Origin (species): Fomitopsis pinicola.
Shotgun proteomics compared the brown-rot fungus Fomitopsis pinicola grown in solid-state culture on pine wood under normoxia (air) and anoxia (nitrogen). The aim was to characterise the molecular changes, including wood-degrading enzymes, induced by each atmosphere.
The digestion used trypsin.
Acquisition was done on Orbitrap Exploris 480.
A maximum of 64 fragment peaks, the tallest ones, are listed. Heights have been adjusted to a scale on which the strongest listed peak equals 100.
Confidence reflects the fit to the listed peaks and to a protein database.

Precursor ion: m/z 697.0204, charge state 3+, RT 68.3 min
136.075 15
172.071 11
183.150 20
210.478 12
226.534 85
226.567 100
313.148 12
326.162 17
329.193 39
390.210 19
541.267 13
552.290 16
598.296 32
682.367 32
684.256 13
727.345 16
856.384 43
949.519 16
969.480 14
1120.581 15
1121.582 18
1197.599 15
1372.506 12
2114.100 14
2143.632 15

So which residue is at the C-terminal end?
Arginine, i.e. R.

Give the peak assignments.
y8 856.384, y3 329.193, b5 682.367, y6 598.296, b6++ 390.210, b10 13C 1121.582, b2-NH3 326.162, y7 727.345, b8 949.519, b10-NH3++ 552.290, b10 1120.581, y9 969.480, y5 541.267, internal GN 172.071

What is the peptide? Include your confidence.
{"WRPELPLGNGLEEGPDGPR": "99%"}

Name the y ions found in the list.
y3, y5, y6, y7, y8 and y9.